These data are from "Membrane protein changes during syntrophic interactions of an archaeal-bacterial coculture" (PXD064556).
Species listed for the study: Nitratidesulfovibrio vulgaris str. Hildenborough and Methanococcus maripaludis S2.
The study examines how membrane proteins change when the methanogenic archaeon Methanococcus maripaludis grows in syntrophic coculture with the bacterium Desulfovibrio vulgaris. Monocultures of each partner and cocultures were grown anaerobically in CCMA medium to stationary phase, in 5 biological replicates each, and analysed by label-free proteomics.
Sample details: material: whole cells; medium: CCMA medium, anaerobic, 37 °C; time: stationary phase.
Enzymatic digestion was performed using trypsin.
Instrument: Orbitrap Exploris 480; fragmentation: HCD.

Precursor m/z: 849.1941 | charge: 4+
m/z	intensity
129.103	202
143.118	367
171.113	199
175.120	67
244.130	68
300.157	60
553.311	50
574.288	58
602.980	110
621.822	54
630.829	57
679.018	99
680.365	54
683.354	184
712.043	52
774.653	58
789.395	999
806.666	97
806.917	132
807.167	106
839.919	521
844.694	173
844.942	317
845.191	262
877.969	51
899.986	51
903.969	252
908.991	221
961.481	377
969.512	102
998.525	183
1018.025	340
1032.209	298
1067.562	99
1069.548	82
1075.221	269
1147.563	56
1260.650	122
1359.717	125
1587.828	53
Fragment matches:
y1 +R: 175.120
y9^2: 553.311
y11^2 +ME: 683.354
y13^2 +PD: 789.395
y14^2 +T: 839.919
y15^2 +K: 903.969
y15^3: 602.980
y16^2 +D: 961.481
y17^2 +L: 1018.025
y17^3: 679.018
y18^2 +V: 1067.562
y18^3: 712.043
y25^3: 969.512
y26^3 +S: 998.525
y27^3 +T: 1032.209
y28^3 +E: 1075.221
y28^4: 806.666
b2 +GL: 171.113
b3 +E: 300.157
b11: 1147.563
b11^2: 574.288
b12 +L: 1260.650
b12^2: 630.829
b13 +V: 1359.717
b13^2: 680.365
b15 +LD: 1587.828
b17^2 +KT: 908.991
b12-H2O^2: 621.822
b17-H2O^2: 899.986
a2: 143.118
prec-H2O^4: 844.694
prec-NH3^4: 844.942
int(DK): 244.130
y28^4+i: 806.917
y28^4+2i: 807.167
prec-NH3^4+i: 845.191
Assignment: GLETSSSLRDTLVLDKTPDMEAAQVEIYRR - 0.90
Modifications: none
Calculated mass: 3392.7246 Da
Bond coverage: 14 of 29
Protein: DNA-directed RNA polymerase subunit beta (rpoB, Q727C7)
Residues: 340-369
Order not shown by the fragments: G1-L2, S6-T11, P18-D19, M20-E21, A22-R29